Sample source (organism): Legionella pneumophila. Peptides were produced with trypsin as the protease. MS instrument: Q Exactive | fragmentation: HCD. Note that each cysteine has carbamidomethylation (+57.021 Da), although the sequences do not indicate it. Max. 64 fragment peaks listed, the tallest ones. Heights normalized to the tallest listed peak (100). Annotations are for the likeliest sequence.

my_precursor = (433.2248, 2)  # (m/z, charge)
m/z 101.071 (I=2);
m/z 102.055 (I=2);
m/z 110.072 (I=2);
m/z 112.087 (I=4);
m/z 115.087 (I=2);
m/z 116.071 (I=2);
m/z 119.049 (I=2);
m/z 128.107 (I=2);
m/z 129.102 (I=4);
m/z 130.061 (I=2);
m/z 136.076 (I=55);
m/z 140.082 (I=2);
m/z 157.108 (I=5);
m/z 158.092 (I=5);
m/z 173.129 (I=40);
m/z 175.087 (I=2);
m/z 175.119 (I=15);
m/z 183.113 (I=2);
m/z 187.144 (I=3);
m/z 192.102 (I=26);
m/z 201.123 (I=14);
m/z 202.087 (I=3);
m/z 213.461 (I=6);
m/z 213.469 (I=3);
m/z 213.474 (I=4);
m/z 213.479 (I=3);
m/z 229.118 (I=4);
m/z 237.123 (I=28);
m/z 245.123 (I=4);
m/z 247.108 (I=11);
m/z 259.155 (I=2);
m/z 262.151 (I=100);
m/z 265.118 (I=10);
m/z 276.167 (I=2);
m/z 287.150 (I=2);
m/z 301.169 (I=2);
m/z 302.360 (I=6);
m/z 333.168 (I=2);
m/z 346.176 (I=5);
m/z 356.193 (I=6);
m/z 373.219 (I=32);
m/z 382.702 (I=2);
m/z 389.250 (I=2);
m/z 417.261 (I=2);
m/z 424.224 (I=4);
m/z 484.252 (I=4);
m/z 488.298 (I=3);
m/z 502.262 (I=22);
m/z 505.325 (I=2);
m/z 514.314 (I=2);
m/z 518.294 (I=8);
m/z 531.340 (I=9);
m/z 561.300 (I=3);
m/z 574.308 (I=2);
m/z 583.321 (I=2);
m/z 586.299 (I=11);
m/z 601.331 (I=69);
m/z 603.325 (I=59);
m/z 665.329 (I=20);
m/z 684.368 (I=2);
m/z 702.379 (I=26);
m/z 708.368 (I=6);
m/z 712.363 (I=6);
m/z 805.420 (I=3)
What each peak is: y1+ +R = 175.119, y2+ +T = 276.167, y3+ +L = 389.250, y4+ +E = 518.294, y5+ +M(ox) = 665.329, y5++ = 333.168, y6++ +V = 382.702, b2+ +TV = 201.123, y1-H2O+ = 157.108, y1-NH3+ = 158.092, y5-CH4SO+ = 601.331, y5-CH4SO++ = 301.169, b2-H2O+ = 183.113, a2+ = 173.129, precursor-H2O++ = 424.224, E immonium = 102.055, R-NH3 immonium = 112.087
Rank 1: TVM(ox)ELTR [99%]
Chemical formula: C35H64N10O13S
Calculated monoisotopic mass: 864.4375 Da
Matched intensity: 29%
Backbone bonds with an ion: 6 of 6
Measured neutral mass: 864.435 Da
Order not fixed by the main ion series: none
Probably co-isolated: RFLADSR (2+), giving y2+ = 262.151, b3+ = 417.261, b4+ = 488.298, y5+ = 561.300, b5+ = 603.325, y6+ = 708.368